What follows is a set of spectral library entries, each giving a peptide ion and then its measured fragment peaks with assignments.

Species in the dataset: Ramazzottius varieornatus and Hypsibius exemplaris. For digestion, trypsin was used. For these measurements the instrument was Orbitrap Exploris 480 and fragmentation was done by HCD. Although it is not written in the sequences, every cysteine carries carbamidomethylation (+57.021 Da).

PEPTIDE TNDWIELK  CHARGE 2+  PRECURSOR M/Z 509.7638
113.035 [16]
119.082 [10]
120.081 [17]
129.066 [54]
129.077 [5]
129.102 [40] [y(1)-H2O+]
130.086 [34] [y(1)-NH3+]
144.077 [8]
147.113 [72] [y(1)+]
153.066 [6]
159.092 [38] [Imm-W]
171.077 [24]
172.072 [8]
173.129 [14]
181.061 [12]
188.103 [14] [a(2)+]
191.118 [29]
198.087 [16] [b(2)-H2O+]
199.071 [26] [b(2)-NH3+]
201.123 [7]
215.140 [11] [internal IE-CO]
216.098 [57] [b(2)+]
219.113 [15]
230.078 [8] [internal ND]
242.186 [8] [y(2)-H2O+]
243.134 [33] [internal IE]
260.197 [96] [y(2)+]
272.177 [8] [internal WI-CO]
274.119 [13] [internal DW-CO]
296.088 [10]
300.170 [8] [internal WI]
302.114 [41] [internal DW]
313.115 [10] [b(3)-H2O+]
314.101 [15] [b(3)-NH3+]
331.126 [41] [b(3)+]
371.135 [5]
371.229 [58] [y(3)-H2O+]
373.219 [11]
389.240 [57] [y(3)+]
399.134 [9]
415.196 [23] [internal DWI]
416.155 [12] [internal NDW]
429.213 [13] [internal WIE]
454.171 [23]
472.183 [64]
482.167 [9]
486.303 [6]
500.180 [12] [b(4)-NH3+]
502.324 [91] [y(4)+]
502.411 [5]
516.247 [5]
517.209 [6] [b(4)+]
544.242 [21] [internal DWIE]
557.338 [17]
567.253 [5]
658.287 [6]
671.380 [9] [y(5)-NH3+]
686.382 [23]
688.402 [58] [y(5)+]
799.472 [15]
803.432 [100] [y(6)+]
818.509 [5]
900.444 [25] [y(7)-NH3+]
917.477 [37] [y(7)+]
ID confidence: very strong, 99%

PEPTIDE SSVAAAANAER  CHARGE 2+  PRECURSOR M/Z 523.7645
110.071 [13]
129.102 [20]
175.072 [16] [b(2)+]
175.119 [19] [y(1)+]
183.115 [14]
201.124 [25]
256.130 [43] [b(3)-H2O+]
274.139 [24] [b(3)+]
314.532 [14]
489.241 [12] [y(4)+]
560.281 [40] [y(5)+]
631.317 [63] [y(6)+]
702.353 [69] [y(7)+]
773.389 [100] [y(8)+]
872.475 [12]
ID confidence: very strong, 99%

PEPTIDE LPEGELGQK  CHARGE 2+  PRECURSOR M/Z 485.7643
102.055 [1] [Imm-E]
126.054 [1]
129.102 [7] [y(1)-H2O+]
130.086 [3] [y(1)-NH3+]
147.113 [7] [y(1)+]
183.149 [8] [a(2)+]
199.108 [8] [internal PE-CO]
211.144 [6] [b(2)+]
227.103 [11] [internal PE]
240.134 [1]
257.161 [1] [y(2)-H2O+]
258.146 [1] [y(2)-NH3+]
275.170 [1] [y(2)+]
284.124 [2] [internal PEG]
332.193 [5] [y(3)+]
413.168 [4] [internal PEGE]
420.217 [4] [y(8)-H2O++]
420.713 [3] [y(8)-NH3++]
429.222 [100] [y(8)++]
445.278 [6] [y(4)+]
526.251 [3] [b(5)+]
574.322 [2] [y(5)+]
583.276 [1] [internal PEGELG]
600.302 [2]
631.341 [24] [y(6)+]
711.333 [2]
729.352 [1]
742.377 [5] [y(7)-H2O+]
760.384 [35] [y(7)+]
839.439 [1]
840.414 [1] [y(8)-NH3+]
857.436 [26] [y(8)+]
ID confidence: very strong, 99%

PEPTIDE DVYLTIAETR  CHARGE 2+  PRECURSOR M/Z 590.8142
136.076 [96] [Imm-Y]
175.120 [10] [y(1)+]
185.820 [6]
187.108 [68] [a(2)+]
215.103 [28] [b(2)+]
249.160 [21] [internal YL-CO]
276.168 [21] [y(2)+]
277.155 [12] [internal YL]
340.735 [6]
362.526 [6]
378.164 [15] [b(3)+]
405.213 [7] [y(3)+]
474.771 [6]
476.249 [30] [y(4)+]
581.647 [7]
635.270 [6]
690.379 [100] [y(6)+]
803.463 [60] [y(7)+]
966.526 [59] [y(8)+]
ID confidence: very strong, 99%